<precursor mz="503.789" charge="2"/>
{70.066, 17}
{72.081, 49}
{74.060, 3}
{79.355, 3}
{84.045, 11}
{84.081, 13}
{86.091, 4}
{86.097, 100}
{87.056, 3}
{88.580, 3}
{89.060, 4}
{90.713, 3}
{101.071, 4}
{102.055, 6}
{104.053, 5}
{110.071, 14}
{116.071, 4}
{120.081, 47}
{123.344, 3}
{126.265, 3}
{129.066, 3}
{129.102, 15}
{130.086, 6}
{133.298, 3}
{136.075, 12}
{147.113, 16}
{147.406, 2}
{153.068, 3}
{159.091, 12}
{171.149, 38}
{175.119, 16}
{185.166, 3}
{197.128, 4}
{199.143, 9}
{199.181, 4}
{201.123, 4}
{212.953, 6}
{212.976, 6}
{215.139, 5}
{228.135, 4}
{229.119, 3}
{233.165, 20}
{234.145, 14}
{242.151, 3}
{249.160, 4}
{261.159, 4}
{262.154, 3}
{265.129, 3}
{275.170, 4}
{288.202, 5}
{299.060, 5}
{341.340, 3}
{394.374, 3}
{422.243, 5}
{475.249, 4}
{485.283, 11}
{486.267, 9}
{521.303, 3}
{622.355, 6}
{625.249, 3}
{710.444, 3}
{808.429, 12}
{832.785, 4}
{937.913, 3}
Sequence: VVWTVFQK - 0.99
PTMs: none
Elemental formula: C50H75N11O11
Intensity explained: 44%
Backbone bonds with an ion: 6 of 7
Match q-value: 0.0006
Protein match: Carbonic anhydrase 4 (CA4, Q95323)
Precursor neutral mass: 1005.563 Da
Fragment assignments:
72.081	imm(V)
74.060	imm(T)
84.045	imm(Q-NH3)
84.081	imm(K-NH3)
101.071	imm(Q)
120.081	imm(F)
129.102	y1-H2O+
130.086	y1-NH3+
147.113	y1+
159.091	imm(W)
171.149	a2+
199.143	b2+
261.159	y4++
275.170	y2+
422.243	y3+
486.267	b4+
521.303	y4+
622.355	y5+
808.429	y6+

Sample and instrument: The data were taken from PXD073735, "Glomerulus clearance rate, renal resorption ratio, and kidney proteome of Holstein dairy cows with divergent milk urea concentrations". Source species: Bos taurus. The sample: strain: German Holstein; material: kidney cortex and medulla; medium: total mixed ration, 15% crude protein. The proteins had been digested by trypsin. Spectra were acquired on Q Exactive HF.